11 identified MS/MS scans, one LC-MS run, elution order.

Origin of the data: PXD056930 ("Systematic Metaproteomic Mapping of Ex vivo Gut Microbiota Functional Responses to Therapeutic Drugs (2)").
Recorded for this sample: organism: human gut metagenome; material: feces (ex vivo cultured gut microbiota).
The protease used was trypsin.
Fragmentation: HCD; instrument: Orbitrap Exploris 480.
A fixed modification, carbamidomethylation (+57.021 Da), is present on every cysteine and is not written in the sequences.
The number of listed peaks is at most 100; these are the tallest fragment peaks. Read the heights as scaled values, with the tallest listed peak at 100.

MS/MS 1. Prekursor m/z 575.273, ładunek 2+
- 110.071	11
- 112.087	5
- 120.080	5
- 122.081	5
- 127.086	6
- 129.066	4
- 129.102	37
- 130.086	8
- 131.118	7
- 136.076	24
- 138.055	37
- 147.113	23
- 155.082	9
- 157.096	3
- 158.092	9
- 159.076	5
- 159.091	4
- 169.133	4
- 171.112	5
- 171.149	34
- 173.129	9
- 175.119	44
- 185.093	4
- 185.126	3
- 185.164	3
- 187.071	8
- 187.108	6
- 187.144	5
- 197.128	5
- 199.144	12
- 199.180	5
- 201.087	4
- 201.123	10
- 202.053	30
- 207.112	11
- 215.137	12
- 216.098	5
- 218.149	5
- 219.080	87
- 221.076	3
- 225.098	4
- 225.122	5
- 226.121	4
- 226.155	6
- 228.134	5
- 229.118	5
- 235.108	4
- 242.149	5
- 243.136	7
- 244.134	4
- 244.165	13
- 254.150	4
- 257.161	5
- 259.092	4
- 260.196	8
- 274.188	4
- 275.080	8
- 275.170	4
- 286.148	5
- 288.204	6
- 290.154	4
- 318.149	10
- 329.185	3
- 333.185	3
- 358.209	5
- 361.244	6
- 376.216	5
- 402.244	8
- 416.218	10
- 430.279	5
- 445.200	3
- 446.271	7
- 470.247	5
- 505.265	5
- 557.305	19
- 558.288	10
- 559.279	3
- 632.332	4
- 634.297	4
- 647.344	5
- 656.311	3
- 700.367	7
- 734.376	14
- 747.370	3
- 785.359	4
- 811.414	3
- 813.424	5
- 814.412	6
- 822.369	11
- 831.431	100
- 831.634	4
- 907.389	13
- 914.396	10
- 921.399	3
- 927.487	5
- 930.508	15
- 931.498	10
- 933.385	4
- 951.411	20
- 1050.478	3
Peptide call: VVEGMEETGAK [99%]
What each peak is:
y1-H2O: 129.102
y1-NH3: 130.086
y1: 147.113
a2: 171.149
b2: 199.144
y2-NH3: 201.123
y2: 218.149
y5-H2O++: 244.134
y3-H2O: 257.161
y3: 275.170
y4-H2O: 358.209
y4: 376.216
y5: 505.265
y6: 634.297
y8: 822.369
b9-H2O: 914.396
y9-H2O: 933.385
y9: 951.411
y10: 1050.478

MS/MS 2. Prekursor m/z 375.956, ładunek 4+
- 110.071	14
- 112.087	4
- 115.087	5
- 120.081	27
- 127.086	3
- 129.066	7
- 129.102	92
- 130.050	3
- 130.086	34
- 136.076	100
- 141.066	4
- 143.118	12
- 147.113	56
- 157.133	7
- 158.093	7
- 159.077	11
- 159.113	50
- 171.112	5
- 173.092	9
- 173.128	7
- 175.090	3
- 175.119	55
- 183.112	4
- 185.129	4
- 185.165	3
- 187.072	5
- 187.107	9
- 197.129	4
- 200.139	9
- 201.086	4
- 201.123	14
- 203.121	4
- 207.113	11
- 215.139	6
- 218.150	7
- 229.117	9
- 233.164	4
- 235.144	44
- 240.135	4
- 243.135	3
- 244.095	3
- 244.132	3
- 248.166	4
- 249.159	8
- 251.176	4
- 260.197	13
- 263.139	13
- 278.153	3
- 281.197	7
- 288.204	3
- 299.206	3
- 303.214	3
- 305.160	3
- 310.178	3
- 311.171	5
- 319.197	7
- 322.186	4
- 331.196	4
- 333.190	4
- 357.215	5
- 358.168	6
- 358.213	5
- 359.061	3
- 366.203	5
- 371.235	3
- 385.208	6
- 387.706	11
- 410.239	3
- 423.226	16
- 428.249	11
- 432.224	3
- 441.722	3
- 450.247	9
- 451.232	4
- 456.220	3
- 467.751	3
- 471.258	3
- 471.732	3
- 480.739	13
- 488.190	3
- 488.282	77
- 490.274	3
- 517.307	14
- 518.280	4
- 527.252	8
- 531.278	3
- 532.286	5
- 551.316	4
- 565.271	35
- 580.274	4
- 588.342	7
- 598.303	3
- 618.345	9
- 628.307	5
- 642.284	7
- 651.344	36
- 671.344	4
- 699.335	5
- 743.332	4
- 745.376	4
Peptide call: AKVELDASRPDTAK [99%]
What each peak is:
R-NH3 immonium: 112.087
y1-H2O: 129.102
y1-NH3: 130.086
y1: 147.113
b2-NH3: 183.112
b2: 200.139
y2-NH3: 201.123
y2: 218.150
b3-H2O: 281.197
b3: 299.206
y3: 319.197
int. KVE: 357.215
y7++: 387.706
b4-H2O: 410.239
y8++: 423.226
b4: 428.249
int. SRPD: 456.220
y9-H2O++: 471.732
y9++: 480.739
y5: 531.278
y12++: 651.344

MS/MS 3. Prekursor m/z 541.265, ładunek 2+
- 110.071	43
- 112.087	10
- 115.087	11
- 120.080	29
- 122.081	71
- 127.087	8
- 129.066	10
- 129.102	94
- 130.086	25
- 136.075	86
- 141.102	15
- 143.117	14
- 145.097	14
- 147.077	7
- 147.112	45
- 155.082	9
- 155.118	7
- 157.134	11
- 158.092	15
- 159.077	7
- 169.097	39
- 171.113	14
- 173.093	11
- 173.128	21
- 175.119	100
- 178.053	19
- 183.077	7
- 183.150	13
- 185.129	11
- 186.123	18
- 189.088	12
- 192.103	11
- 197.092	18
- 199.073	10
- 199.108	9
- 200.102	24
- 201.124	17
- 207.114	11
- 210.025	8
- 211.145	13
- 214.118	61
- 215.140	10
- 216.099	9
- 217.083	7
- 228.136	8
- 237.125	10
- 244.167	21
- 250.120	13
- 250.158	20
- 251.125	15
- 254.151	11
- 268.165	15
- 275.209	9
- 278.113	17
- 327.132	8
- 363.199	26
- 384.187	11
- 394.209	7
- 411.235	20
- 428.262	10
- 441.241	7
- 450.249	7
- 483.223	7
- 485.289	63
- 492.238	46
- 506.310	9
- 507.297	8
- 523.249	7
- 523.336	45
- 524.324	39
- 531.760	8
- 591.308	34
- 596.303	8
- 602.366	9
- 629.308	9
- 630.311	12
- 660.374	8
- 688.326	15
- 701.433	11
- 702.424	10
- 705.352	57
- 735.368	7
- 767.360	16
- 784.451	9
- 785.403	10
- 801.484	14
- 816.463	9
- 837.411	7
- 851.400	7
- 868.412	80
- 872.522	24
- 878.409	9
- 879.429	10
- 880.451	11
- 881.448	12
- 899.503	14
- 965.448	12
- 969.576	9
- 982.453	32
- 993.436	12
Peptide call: VNYNVESTR [99%]
What each peak is:
R-NH3 immonium: 112.087
Y immonium: 136.075
y1-NH3: 158.092
y1: 175.119
a2: 186.123
b2-NH3: 197.092
b2: 214.118
y3: 363.199
y8-NH3++: 483.223
y4: 492.238
y5: 591.308
y6-NH3: 688.326
y6: 705.352
y7: 868.412
y8: 982.453

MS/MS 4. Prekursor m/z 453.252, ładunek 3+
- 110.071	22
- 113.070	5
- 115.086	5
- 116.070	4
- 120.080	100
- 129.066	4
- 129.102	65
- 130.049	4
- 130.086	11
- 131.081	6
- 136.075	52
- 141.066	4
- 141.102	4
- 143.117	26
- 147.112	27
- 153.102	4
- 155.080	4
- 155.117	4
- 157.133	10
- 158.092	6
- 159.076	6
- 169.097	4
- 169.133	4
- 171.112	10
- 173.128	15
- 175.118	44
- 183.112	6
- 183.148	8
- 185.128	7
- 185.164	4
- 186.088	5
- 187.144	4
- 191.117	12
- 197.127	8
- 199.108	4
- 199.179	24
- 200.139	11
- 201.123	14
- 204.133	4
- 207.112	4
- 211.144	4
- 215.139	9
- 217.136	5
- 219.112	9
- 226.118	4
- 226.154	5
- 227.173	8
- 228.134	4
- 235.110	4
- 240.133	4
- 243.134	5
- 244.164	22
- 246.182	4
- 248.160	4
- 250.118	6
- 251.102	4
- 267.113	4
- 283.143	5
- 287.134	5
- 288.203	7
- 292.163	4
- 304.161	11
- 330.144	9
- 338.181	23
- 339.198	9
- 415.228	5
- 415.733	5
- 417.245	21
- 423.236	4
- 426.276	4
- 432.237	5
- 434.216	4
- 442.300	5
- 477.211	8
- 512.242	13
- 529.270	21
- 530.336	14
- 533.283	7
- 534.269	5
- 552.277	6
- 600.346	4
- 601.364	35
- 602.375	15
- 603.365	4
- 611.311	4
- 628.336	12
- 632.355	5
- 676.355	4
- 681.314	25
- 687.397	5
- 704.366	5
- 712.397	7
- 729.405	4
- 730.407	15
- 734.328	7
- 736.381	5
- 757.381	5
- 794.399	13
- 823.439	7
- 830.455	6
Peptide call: KATGGNVEALIER [99%]
What each peak is:
y1-NH3: 158.092
y1: 175.118
b2-NH3: 183.112
b2: 200.139
y2-NH3: 287.134
y2: 304.161
b5: 415.228
y3: 417.245
b6-NH3: 512.242
b6: 529.270
a7: 600.346
y5: 601.364
b7-NH3: 611.311
b7: 628.336
y6-H2O: 712.397
y6: 730.407
b8: 757.381

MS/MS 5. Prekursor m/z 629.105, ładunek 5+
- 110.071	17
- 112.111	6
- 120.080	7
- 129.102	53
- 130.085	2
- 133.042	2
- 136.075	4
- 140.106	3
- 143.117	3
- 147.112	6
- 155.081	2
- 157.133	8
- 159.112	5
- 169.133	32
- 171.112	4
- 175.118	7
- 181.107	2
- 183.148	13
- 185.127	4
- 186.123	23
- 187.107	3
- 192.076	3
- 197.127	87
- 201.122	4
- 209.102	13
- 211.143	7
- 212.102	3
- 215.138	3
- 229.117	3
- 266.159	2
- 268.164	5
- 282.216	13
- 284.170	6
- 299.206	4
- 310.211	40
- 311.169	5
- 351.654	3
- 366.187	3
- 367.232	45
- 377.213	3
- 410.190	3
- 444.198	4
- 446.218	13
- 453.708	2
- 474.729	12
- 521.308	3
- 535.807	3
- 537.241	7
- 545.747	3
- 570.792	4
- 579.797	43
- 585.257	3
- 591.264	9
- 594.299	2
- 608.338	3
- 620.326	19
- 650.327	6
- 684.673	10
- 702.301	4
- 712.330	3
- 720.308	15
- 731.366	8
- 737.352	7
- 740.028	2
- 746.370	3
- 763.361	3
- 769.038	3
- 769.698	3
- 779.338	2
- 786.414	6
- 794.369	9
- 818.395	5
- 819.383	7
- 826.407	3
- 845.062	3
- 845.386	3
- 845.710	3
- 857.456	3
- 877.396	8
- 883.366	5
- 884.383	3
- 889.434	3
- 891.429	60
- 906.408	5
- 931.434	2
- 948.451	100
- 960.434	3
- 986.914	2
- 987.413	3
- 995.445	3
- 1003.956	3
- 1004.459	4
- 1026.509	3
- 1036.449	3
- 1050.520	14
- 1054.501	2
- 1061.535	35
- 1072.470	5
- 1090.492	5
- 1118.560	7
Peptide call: LGKPVNPNLHVGICGEHGGDPSSVEFCHK [90%]
What each peak is:
H immonium: 110.071
F immonium: 120.080
y1-H2O: 129.102
y1-NH3: 130.085
C(cam) immonium: 133.042
a2: 143.117
y1: 147.112
b2: 171.112
y2-H2O: 266.159
y2: 284.170
b3: 299.206
int. PVN: 311.169
y5-H2O++: 351.654
y6++: 410.190
y3: 444.198
y7++: 453.708
b10++: 535.807
y9-NH3++: 537.241
y9++: 545.747
y4: 591.264
b20+++: 684.673
y5-H2O: 702.301
y5: 720.308
y6: 819.383
y7: 906.408
y18++: 986.914
y18++ 13C: 987.413
b20++: 1026.509
y19++: 1036.449
y9-H2O: 1072.470
y9: 1090.492
b22++: 1118.560

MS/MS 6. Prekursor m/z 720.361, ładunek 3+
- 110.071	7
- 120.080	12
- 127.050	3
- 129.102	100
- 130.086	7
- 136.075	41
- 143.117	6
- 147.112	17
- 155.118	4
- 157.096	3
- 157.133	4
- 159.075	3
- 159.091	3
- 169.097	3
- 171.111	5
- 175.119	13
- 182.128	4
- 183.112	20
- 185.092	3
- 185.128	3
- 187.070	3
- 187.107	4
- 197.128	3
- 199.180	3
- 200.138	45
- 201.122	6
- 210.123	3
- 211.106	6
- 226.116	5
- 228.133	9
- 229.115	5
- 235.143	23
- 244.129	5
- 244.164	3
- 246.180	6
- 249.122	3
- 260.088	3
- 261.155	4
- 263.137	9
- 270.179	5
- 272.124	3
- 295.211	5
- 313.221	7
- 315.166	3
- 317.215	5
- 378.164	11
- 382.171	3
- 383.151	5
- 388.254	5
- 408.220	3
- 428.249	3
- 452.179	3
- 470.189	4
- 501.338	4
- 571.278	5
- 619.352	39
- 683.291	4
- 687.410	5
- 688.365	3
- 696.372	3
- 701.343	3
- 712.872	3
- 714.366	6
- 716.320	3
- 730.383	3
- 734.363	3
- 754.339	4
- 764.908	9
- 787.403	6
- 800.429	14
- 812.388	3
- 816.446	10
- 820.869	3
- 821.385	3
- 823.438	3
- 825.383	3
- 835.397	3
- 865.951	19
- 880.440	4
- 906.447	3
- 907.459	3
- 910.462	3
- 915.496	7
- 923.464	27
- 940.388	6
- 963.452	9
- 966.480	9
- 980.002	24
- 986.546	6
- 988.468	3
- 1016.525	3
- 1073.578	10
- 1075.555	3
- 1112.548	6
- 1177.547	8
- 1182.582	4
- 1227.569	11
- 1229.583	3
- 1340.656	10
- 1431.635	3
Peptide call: QVGDSVDAADKSAVEADIAAVK [90%]
What each peak is:
y1-H2O: 129.102
y1-NH3: 130.086
y1: 147.112
a2: 200.138
b2-H2O: 210.123
b2-NH3: 211.106
b2: 228.133
y2: 246.180
int. GDS: 260.088
int. VGD: 272.124
int. ADK: 315.166
y3: 317.215
b4-H2O: 382.171
b4-NH3: 383.151
y4: 388.254
b5-NH3: 470.189
y5: 501.338
b7-H2O: 683.291
parent-H2O+++: 714.366
b8-H2O: 754.339
y16++: 787.403
y8: 816.446
b17-H2O++: 820.869
b10-H2O: 940.388
y20++: 966.480
y10: 986.546
y11: 1073.578

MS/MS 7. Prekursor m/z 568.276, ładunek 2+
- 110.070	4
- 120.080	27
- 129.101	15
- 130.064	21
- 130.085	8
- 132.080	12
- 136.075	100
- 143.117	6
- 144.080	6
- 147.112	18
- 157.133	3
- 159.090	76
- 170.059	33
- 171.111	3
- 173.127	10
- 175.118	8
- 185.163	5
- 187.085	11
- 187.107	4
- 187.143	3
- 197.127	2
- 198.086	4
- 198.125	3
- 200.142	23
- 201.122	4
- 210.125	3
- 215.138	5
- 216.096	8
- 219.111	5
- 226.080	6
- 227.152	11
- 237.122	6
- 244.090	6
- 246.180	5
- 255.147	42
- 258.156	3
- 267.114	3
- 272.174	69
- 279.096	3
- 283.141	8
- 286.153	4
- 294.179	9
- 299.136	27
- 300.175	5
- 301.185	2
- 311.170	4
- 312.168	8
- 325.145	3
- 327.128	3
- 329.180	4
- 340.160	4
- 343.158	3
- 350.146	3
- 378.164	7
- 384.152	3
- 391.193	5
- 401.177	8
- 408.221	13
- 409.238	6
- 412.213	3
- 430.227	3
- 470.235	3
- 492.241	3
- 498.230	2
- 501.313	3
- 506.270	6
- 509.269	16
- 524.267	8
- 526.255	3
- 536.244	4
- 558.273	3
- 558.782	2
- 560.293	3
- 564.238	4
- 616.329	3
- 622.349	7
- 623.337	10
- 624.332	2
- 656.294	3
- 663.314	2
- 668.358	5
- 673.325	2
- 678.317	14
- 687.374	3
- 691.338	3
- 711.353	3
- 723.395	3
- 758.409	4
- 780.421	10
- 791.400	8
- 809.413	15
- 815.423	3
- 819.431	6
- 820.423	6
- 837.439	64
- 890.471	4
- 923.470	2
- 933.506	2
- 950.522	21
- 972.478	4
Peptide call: YYWVDYVK [99%]
What each peak is:
y1-H2O: 129.101
y1-NH3: 130.085
Y immonium: 136.075
y1: 147.112
W immonium: 159.090
y2: 246.180
a2: 299.136
y5++: 312.168
b2: 327.128
int. VDY: 378.164
int. WVD: 401.177
y3: 409.238
y4: 524.267
int. YWVD: 564.238
y5: 623.337
y6-H2O: 791.400
y6: 809.413
y7: 972.478
Further peaks fit a co-eluting peptide: WLGGTLTNFK [z=2] - y2 294.179, y3 408.221, y4 509.269, y5 622.349, y6 723.395, y7 780.421, y8 837.439, y9 950.522

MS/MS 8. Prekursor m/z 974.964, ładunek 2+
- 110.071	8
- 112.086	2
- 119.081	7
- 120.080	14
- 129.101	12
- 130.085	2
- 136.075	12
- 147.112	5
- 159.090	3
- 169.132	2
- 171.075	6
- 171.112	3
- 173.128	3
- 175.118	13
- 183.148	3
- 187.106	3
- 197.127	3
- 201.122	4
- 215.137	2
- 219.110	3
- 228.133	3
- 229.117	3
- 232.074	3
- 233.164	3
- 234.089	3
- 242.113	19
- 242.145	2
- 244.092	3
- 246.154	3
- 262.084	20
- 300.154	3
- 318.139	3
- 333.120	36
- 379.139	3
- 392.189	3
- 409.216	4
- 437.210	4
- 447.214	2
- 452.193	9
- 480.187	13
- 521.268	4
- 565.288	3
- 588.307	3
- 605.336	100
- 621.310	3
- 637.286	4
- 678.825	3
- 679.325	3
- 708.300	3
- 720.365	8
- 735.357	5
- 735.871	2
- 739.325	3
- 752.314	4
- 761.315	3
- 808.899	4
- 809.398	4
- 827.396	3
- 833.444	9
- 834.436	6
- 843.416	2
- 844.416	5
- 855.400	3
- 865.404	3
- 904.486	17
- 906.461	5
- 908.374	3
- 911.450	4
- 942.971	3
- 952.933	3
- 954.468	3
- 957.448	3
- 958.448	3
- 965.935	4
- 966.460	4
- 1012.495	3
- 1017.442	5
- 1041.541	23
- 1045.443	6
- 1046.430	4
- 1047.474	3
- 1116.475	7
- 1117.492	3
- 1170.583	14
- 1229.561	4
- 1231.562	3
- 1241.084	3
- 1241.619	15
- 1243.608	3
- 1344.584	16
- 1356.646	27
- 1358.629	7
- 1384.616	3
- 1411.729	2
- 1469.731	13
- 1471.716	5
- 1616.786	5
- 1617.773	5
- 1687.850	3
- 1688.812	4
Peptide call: TCAFIDAEHALDPVYAR [99%]
What each peak is:
H immonium: 110.071
R-NH3 immonium: 112.086
F immonium: 120.080
Y immonium: 136.075
int. PV-CO: 169.132
y1: 175.118
int. PV: 197.127
int. ID-CO: 201.122
int. AF: 219.110
int. ID: 229.117
int. CA: 232.074
a2: 234.089
y2: 246.154
b2: 262.084
int. IDA: 300.154
b3: 333.120
int. CAF: 379.139
y3-NH3: 392.189
y3: 409.216
int. HALD: 437.210
a4: 452.193
b4: 480.187
y9++: 521.268
y5-NH3: 588.307
y5: 605.336
y11++: 621.310
y12++: 678.825
y12++ 13C: 679.325
b6: 708.300
y6: 720.365
y13++: 735.357
b7-H2O: 761.315
y14++: 808.899
y14++ 13C: 809.398
y7: 833.444
y15++: 844.416
y8: 904.486
b8: 908.374
parent-NH3++: 966.460
a9: 1017.442
y9: 1041.541
b9: 1045.443
b10: 1116.475
y10: 1170.583
b11: 1229.561
y11: 1241.619
b12: 1344.584
y12: 1356.646
y13: 1469.731
y14: 1616.786
y15: 1687.850

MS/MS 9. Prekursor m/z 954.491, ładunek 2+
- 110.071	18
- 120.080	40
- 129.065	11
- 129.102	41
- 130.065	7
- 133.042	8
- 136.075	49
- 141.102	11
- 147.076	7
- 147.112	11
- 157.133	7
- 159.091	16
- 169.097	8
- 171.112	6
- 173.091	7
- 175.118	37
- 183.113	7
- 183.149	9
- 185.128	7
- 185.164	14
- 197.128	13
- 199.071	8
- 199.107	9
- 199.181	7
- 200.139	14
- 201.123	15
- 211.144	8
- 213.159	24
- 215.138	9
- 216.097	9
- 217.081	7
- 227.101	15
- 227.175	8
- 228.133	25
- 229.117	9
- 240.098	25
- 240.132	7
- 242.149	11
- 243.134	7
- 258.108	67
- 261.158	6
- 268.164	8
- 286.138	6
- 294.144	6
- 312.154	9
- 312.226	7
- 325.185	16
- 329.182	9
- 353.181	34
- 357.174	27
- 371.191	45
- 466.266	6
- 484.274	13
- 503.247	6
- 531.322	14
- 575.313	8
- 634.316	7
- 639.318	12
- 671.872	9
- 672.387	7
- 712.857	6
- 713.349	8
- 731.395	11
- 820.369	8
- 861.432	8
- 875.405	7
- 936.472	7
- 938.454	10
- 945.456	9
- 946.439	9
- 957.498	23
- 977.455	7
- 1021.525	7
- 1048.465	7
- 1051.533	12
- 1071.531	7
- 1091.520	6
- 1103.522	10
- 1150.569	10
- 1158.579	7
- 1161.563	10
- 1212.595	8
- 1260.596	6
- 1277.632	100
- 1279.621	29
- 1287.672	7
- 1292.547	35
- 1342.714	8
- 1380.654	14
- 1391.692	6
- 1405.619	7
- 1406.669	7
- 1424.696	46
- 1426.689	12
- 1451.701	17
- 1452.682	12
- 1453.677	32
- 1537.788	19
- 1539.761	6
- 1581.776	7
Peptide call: EQIIFPEIEYDKIDR [99%]
What each peak is:
F immonium: 120.080
Y immonium: 136.075
y1: 175.118
b2-H2O: 240.098
b2: 258.108
b3-H2O: 353.181
b3: 371.191
b4-H2O: 466.266
b4: 484.274
y4: 531.322
y10++: 639.318
y11++: 712.857
y7: 938.454
y8: 1051.533
y10-NH3: 1260.596
y10: 1277.632
y11: 1424.696
y12: 1537.788

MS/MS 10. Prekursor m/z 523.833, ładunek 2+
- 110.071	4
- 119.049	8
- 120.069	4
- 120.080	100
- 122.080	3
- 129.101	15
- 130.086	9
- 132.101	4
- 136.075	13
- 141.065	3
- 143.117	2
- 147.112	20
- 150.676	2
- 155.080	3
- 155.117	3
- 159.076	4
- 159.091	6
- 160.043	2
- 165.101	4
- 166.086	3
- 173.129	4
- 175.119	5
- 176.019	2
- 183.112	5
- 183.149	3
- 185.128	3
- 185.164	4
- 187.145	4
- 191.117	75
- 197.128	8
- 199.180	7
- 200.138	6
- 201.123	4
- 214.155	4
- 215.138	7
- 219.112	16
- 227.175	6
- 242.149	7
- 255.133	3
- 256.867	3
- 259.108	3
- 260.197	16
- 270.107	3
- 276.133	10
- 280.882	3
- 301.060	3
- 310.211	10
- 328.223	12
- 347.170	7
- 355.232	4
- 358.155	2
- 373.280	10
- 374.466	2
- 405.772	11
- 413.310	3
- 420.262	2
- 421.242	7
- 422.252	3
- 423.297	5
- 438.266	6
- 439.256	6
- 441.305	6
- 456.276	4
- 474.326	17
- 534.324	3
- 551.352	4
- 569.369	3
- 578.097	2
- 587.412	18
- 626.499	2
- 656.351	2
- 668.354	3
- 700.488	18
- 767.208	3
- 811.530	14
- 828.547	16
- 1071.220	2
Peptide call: AFQLITLLK [99%]
What each peak is:
F immonium: 120.080
y1-H2O: 129.101
y1-NH3: 130.086
y1: 147.112
int. IT-CO: 187.145
a2: 191.117
int. IT-H2O: 197.128
int. LI-CO: 199.180
int. QL-CO: 214.155
int. IT: 215.138
b2: 219.112
int. LI: 227.175
int. QL: 242.149
y2: 260.197
int. FQ: 276.133
int. LIT-H2O: 310.211
int. LIT: 328.223
b3: 347.170
int. QLI: 355.232
y3: 373.280
y7-H2O++: 405.772
int. LITL: 441.305
int. QLIT: 456.276
y4: 474.326
y5: 587.412
y6: 700.488
y7-NH3: 811.530
y7: 828.547

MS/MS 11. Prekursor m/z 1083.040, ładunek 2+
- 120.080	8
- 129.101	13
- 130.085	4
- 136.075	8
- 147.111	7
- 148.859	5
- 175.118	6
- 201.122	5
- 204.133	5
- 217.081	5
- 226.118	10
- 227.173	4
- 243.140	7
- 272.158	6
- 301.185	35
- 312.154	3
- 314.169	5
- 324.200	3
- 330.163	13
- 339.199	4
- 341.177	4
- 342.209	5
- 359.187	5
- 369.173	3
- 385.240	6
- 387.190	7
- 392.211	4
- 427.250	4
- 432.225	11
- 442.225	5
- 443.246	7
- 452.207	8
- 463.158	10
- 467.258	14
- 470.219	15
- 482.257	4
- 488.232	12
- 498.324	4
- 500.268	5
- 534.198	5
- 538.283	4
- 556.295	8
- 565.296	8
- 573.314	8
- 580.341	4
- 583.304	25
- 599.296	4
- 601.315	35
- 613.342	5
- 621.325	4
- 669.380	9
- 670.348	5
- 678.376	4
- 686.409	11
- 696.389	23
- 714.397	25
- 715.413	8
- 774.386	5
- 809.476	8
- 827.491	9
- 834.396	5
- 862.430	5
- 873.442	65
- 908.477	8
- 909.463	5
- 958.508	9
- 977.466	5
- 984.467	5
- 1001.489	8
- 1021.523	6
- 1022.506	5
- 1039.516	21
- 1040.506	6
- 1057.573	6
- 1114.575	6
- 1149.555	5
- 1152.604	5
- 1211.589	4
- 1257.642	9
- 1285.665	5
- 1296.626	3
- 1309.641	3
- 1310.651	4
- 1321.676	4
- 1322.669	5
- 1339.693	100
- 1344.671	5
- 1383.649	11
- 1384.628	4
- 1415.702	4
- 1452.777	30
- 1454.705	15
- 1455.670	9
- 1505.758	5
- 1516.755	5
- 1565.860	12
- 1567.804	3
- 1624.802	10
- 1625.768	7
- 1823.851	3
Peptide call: NKVCFTASPNLVAAVEDAMK [90%]
What each peak is:
F immonium: 120.080
y1-H2O: 129.101
y1-NH3: 130.085
y1: 147.111
b2-NH3: 226.118
b2: 243.140
b3-H2O: 324.200
b3: 342.209
y8: 834.396
y12: 1257.642
y13: 1344.671
y14: 1415.702
y15: 1516.755
y17: 1823.851
Further peaks fit a co-eluting peptide: TGLSELILPQLQPGSSIMPGK [z=2] - y2 204.133, b3 272.158, y3 301.185, b4 359.187, y4 432.225, b5 488.232, b6 601.315, b7 714.397, y9 873.442, y13 1339.693, y14 1452.777, y15 1565.860